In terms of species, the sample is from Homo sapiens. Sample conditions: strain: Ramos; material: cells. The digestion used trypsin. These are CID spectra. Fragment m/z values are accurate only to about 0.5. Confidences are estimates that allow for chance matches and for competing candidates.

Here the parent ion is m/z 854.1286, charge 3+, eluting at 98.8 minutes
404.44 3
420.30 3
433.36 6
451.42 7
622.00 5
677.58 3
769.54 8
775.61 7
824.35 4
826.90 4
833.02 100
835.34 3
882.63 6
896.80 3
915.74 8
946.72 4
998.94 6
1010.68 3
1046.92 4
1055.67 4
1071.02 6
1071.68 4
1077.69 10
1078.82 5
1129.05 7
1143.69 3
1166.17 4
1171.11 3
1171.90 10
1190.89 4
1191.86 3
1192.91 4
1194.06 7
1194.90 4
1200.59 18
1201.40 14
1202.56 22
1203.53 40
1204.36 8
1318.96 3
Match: [TMTpro]-DYGEIFNVQLPDK[TMTpro]EER, 99%
Molecular formula: C102[13C]14H180N24[15N]4O36 | Calculated mass: 2559.3466 Da | Intensity explained: 16% | Backbone bonds with an ion: 8 of 15 | Source protein: ATPase family AAA domain-containing protein 2 (ATAD2, Q6PL18) | Residues whose order the peaks leave open: Y2-E4, F6-N7, P11-K13, E14-R16
Peak assignments:
404.44 3 ?
420.30 3 b1
433.36 6 y3
451.42 7 ?
622.00 5 b8 2+
677.58 3 ?
769.54 8 b4
775.61 7 ?
824.35 4 ?
826.90 4 ?
833.02 100 ?
835.34 3 ?
882.63 6 b5
896.80 3 y12 2+
915.74 8 ?
946.72 4 ?
998.94 6 ?
1010.68 3 ?
1046.92 4 ?
1055.67 4 ?
1071.02 6 ?
1071.68 4 ?
1077.69 10 y6
1078.82 5 y6 iso1
1129.05 7 ?
1143.69 3 b7
1166.17 4 ?
1171.11 3 ?
1171.90 10 ?
1190.89 4 y7
1191.86 3 y7 iso1
1192.91 4 ?
1194.06 7 ?
1194.90 4 ?
1200.59 18 ?
1201.40 14 ?
1202.56 22 ?
1203.53 40 ?
1204.36 8 ?
1318.96 3 y8